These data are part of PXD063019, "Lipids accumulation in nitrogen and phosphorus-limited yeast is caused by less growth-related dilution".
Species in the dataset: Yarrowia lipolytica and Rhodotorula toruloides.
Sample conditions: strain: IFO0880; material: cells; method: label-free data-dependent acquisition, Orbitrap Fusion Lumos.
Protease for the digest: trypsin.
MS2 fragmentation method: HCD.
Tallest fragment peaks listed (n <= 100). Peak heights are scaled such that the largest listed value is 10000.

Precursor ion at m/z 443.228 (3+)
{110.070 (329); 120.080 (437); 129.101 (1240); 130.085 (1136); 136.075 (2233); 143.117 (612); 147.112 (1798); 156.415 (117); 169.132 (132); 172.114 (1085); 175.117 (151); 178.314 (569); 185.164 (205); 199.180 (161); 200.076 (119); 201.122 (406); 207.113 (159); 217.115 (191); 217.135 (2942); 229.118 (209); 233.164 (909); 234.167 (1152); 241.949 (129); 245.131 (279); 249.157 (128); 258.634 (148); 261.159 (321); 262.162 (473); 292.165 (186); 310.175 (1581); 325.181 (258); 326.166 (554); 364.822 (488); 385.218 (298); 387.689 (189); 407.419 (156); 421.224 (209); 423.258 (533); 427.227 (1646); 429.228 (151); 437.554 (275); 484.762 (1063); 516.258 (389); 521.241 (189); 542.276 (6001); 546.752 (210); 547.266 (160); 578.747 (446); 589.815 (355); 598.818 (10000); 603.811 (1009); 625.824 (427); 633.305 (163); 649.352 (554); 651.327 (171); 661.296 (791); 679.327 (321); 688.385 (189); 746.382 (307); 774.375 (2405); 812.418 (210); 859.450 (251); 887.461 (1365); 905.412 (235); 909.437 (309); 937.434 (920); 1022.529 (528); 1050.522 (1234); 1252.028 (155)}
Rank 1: MLDRYPELYK
Conf.: very strong
Modified residues: none | Molecular formula: C61H94N14O17S | Calculated monoisotopic mass: 1326.6642 Da | Cleavages seen: 8 of 9 | Precursor neutral mass: 1326.662 Da | Residues whose order the peaks leave open: P6-E7
Peak assignments: 129.101 -> y1-H2O | 130.085 -> y1-NH3 | 136.075 -> imm(Y) | 147.112 -> y1 | 201.122 -> int. LD-CO | 217.135 -> a2 | 229.118 -> int. LD | 245.131 -> b2 | 258.634 -> b4++ | 292.165 -> y2-H2O | 310.175 -> y2 | 325.181 -> y5++ | 385.218 -> int. LDR | 423.258 -> y3 | 437.554 -> prec-NH3+++ | 484.762 -> y7++ | 516.258 -> b4 | 542.276 -> y8++ | 589.815 -> y9-H2O++ | 598.818 -> y9++ | 649.352 -> y5 | 651.327 -> a5 | 679.327 -> b5 | 812.418 -> y6 | 905.412 -> b7